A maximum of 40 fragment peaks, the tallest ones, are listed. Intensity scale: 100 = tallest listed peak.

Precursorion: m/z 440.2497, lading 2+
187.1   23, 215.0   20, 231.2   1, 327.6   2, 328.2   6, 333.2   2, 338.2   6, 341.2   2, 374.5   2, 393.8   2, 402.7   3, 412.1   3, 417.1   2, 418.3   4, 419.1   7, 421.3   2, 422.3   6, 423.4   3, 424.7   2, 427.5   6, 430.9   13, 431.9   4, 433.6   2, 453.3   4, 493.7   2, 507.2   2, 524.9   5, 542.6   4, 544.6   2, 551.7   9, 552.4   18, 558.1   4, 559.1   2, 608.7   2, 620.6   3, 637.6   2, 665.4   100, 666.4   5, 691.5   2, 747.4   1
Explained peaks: 338.2 y2, 453.3 y3, 552.4 y4, 665.4 y5, 215.0 b2, 328.2 b3, 187.1 a2, 430.9 prec-H2O 2+, 666.4 y5 13C
Possible identities:
1. TIIVDYR (95%)
Formula: C40H66N10O12; Theoretical neutral mass: 878.4862 Da; Bonds covered: 4 of 6; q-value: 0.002; Neutral mass: 878.485 Da; Specificity: one end was not made by the enzyme; Order taken from the database: T1-I2, Y6-R7

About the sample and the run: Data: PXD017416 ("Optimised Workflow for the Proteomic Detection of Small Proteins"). Sample origin: Bacillus subtilis subsp. subtilis str. 168. Recorded for this sample: strain: 168 trp+; material: cells (intracellular proteins); extract: Lys-C digest; method: LTQ Orbitrap Elite, CID. Fragment ions were generated by CID. MS2 resolution: low (0.5 m/z tolerance).